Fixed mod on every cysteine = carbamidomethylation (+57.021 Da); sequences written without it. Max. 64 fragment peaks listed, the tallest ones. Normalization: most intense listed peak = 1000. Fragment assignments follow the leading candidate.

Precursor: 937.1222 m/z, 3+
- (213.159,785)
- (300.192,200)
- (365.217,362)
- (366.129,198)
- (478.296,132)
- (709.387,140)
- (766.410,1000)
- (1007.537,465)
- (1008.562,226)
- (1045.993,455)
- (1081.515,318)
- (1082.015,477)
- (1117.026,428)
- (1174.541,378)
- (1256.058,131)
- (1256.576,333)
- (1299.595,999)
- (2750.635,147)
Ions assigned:
y3	365.217
y4	478.296
y7	709.387
y8	766.410
y11	1007.537
b2	213.159
b3	300.192
int(SYD)	366.129
Possible sequences:
1. IVSYDAAGGRYEENGGYAGIGSGSLFAK | probable, 90%
Error: +3.3 ppm
Share of listed intensity explained: 46%
Backbone bonds with an ion: 7 of 27
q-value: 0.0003
Source protein: Proteasome subunit beta (prcB, A0A9R0NZH1)
Protein's organism: Amycolatopsis mediterranei
Precursor neutral mass: 2808.345 Da
Order not shown by the fragments: I1-V2, Y4-Y17, A18-I20, S22-S24, F26-K28

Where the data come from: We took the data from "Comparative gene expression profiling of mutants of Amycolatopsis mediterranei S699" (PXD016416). The sample derives from Amycolatopsis mediterranei S699. Sample details: material: cells. Peptides were generated by digestion with trypsin. The spectra were recorded on Q Exactive.